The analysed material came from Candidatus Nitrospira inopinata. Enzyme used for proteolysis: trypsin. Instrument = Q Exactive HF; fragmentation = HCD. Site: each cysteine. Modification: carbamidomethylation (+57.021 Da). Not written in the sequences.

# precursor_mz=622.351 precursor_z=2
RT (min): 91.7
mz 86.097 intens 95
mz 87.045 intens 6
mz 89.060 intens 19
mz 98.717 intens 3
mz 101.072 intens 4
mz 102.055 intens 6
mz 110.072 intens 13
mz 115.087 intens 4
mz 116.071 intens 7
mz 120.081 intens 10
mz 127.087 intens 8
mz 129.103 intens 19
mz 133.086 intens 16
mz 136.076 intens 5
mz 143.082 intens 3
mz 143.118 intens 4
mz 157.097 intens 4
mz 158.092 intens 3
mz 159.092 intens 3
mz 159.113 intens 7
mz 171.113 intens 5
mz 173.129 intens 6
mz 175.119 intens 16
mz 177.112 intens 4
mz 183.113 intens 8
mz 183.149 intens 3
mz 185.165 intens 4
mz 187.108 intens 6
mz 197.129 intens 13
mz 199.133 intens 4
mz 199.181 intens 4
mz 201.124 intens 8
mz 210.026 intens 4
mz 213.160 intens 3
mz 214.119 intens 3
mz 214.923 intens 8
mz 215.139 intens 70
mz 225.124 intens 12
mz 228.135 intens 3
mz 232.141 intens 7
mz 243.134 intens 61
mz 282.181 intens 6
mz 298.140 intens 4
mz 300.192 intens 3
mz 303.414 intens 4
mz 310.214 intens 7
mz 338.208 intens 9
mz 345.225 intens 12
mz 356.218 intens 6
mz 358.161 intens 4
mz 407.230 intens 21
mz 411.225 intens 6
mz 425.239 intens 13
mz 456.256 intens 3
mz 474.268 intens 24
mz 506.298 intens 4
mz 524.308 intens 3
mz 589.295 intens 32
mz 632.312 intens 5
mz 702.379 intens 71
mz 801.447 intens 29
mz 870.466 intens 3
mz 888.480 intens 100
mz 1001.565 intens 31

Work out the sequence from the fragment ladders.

For the precursor at m/z 622.351 in charge state 2+, the neutral mass is 1242.687 Da.

We read the y series from the C-terminus, starting from water plus a proton (19.018):
y1 175.119: +156.101 = R
y2 232.141: +57.022 = G
y3 345.225: +113.084 = L/I
y4 474.268: +129.043 = E
y5 589.295: +115.027 = D
y6 702.379: +113.084 = L/I
y7 801.447: +99.068 = V
y8 888.480: +87.033 = S
y9 1001.565: +113.085 = L/I
Remaining mass between the last y ion and MH+: 242.13 = a gap consistent with E + L/I, or K + N

The b series is read from the N-terminus and starts from a proton (1.007):
b2 243.134: +242.127 = a gap consistent with E + L/I, or K + N
b3 356.218: +113.084 = L/I

What the steps support is <gap 242.127>LSVLDELGR; they leave the rest open. Read L as L or I.

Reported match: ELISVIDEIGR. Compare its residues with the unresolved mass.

242.127: EL, 242.127 by calculation
The whole peptide comes to 1242.682 Da, against 1242.687 measured.

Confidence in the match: almost certain
Matched peaks:
ion	m/z
y8	888.480
imm(L/I)	86.097
y6	702.379
a2	215.139
b2	243.134
y5	589.295
y9	1001.565
y7	801.447
y4	474.268
y1	175.119
b4-H2O	425.239
b2-H2O	225.124
y3	345.225
b3-H2O	338.208
int. IS-H2O	183.113
int. IS	201.124
int. SV-CO	159.113
y2	232.141
int. ISV-H2O	282.181
int. SV	187.108
a1	102.055
int. IS-CO	173.129
b3	356.218
int. IG	171.113
int. VI-CO	185.165
int. IG-CO	143.118
int. IDE	358.161
y8-H2O	870.466
y4-H2O	456.256
int. ISV	300.192
y1-NH3	158.092
int. VI	213.160
b5-H2O	524.308